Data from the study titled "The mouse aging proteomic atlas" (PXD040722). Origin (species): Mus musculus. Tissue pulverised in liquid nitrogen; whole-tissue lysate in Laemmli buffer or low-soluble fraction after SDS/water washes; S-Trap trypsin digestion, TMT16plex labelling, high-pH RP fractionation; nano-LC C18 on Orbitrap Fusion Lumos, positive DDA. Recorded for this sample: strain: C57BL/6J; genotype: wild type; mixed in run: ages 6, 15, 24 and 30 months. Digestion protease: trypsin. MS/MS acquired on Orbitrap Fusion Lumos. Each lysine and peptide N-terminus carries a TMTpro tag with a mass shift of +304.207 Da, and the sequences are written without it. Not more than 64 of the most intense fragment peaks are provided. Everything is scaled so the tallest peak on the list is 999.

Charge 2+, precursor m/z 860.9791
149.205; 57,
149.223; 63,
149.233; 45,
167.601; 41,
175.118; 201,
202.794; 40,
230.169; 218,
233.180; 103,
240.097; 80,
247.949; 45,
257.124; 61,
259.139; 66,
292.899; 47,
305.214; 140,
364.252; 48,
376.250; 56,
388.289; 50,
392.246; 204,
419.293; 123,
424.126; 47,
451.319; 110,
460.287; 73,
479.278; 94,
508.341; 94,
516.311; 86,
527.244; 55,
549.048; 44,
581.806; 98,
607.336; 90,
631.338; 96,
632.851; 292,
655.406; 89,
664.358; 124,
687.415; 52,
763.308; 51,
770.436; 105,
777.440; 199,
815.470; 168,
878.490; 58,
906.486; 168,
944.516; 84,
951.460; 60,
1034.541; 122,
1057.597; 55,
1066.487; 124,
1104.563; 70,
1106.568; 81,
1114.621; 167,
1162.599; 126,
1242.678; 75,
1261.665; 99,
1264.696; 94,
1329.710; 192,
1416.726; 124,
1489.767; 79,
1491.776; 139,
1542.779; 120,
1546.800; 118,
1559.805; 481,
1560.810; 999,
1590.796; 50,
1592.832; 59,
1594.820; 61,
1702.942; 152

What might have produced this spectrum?
SSQGLEQQVAITR, near certain, 99%

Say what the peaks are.
175.118: y1+, 259.139: y2-NH3+, 305.214: cleaved tag, 364.252: a1+, 392.246: b1+, 460.287: y4+, 479.278: b2+, 607.336: b3+, 664.358: b4+, 687.415: y6+, 777.440: b5+, 815.470: y7+, 878.490: a6+, 906.486: b6+, 944.516: y8+, 1034.541: b7+, 1057.597: y9+, 1114.621: y10+, 1162.599: b8+, 1242.678: y11+, 1261.665: b9+, 1329.710: y12+

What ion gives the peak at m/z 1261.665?
Assignment for m/z 1261.665: b9+, i.e. the first 9 residues (SSQGLEQQV), charge 1+.

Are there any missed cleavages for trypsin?
The peptide contains none.

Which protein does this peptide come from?
2-oxoglutarate dehydrogenase-like, mitochondrial (Ogdhl, E9Q7L0), residues 922 to 934.